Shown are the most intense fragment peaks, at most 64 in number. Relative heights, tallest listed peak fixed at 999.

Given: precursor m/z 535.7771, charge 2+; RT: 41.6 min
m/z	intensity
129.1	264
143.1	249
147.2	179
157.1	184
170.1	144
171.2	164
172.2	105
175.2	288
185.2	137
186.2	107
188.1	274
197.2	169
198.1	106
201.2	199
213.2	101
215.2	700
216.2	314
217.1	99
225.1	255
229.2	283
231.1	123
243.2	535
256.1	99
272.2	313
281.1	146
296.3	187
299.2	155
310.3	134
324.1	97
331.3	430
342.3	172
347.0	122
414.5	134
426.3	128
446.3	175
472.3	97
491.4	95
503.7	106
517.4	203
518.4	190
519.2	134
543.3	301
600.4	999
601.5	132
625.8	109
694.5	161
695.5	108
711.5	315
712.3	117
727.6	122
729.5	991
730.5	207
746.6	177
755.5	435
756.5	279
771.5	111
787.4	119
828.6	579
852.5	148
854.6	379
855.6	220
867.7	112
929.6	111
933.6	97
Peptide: ELVEGPDGVR
ID confidence: very high, 99%
Calculated monoisotopic mass: 1069.5404 Da
Matched intensity: 42%
Backbone bonds with an ion: 7 of 9
Marked peaks: y1+ at 175.2 | y3+ at 331.3 | y4+ at 446.3 | y5+ at 543.3 | y5++ at 272.2 | y6+ at 600.4 | y7+ at 729.5 | y8+ at 828.6 | b2+ at 243.2 | b3+ at 342.3 | b2-H2O+ at 225.1 | a2+ at 215.2 | y6+ isotope at 601.5 | y7+ isotope at 730.5

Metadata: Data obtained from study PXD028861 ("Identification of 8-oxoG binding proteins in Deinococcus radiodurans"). Sampled organism(s): Deinococcus radiodurans R1 = ATCC 13939 = DSM 20539. Experimental condition: strain: R1 (ATCC 13939); material: whole-cell lysate; genotype: wild type; treatment: 8-oxoG-modified RNA bait; medium: TGY; time: harvested at OD600 0.8; extract: RNA affinity pull-down eluate. Digestion enzyme: trypsin. Dissociation method: HCD. MS2 resolution: low (0.5 m/z tolerance).